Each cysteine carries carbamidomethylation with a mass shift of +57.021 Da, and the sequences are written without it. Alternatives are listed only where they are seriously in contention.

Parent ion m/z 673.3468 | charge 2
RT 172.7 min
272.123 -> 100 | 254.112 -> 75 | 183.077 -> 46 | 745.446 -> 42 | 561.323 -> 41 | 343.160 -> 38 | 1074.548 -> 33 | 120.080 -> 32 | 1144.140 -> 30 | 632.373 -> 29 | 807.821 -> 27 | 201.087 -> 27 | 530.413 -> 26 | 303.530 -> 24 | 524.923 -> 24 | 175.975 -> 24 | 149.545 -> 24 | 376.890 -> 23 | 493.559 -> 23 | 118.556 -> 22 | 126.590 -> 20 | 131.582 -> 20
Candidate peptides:
#1 (ac)-ASAAEELASVVEK: 0.99
Modified residues: acetylation on the N-terminus
Calculated mass: 1344.6773 Da
Matched intensity: 58%
Backbone bonds with an ion: 6 of 12
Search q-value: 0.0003
Protein: tyrosine--tRNA ligase (LOC112283512, A9RKG5)
Protein positions: 2-14
Protein's organism: Physcomitrium patens
Neutral mass: 1344.679 Da
Annotation: 561.323 -> y5+, 632.373 -> y6+, 745.446 -> y7+, 1074.548 -> y10+, 201.087 -> b2+, 272.123 -> b3+, 343.160 -> b4+, 183.077 -> b2-H2O+, 254.112 -> b3-H2O+

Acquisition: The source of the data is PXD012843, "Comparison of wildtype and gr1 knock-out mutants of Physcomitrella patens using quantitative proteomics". The sample comes from Physcomitrium patens. Proteins were cut into peptides with trypsin. Setup: Q Exactive, HCD.